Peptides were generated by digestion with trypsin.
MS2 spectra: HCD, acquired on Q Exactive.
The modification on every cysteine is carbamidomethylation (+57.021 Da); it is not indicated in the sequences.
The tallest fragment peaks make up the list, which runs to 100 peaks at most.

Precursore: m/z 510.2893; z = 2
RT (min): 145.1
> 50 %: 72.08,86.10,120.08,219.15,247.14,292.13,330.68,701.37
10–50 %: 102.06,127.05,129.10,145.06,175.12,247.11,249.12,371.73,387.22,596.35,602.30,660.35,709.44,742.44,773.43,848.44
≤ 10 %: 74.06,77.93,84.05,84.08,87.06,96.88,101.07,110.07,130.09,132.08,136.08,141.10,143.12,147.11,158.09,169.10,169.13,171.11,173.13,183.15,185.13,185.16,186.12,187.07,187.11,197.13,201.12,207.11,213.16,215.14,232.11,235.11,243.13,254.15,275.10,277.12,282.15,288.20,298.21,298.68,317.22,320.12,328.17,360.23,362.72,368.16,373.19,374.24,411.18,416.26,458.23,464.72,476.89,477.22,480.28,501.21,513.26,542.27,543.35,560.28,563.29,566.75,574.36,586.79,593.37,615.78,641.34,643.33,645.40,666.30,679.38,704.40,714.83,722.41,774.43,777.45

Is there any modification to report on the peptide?
Yep: oxidation on M5.

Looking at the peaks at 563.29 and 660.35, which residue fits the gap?
The difference is 97.06, which corresponds to proline (P), residue mass 97.05.

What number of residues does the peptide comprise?
Its length is 9 residues.

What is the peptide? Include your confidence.
FVLPM(+15.99)AIGR 99%

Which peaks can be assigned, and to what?
72.08 -> imm V | 86.10 -> imm L/I | 120.08 -> imm F | 143.12 -> int. IG-CO | 158.09 -> y1-NH3 | 171.11 -> int. IG | 175.12 -> y1 | 185.13 -> int. AI | 185.16 -> int. VL-CO | 213.16 -> int. VL | 219.15 -> a2 | 247.14 -> b2 | 298.68 -> y6-CH4SO^2+ | 330.68 -> y6^2+ | 360.23 -> b3 | 387.22 -> y7^2+ | 416.26 -> y4 | 563.29 -> y5 | 596.35 -> y6-CH4SO | 660.35 -> y6 | 709.44 -> y7-CH4SO | 773.43 -> y7
Looks chimeric with: EGIELYGLK [z=2] - 147.11 -> y1 | 187.07 -> b2 | 317.22 -> y3 | 480.28 -> y4 | 593.37 -> y5 | 722.41 -> y6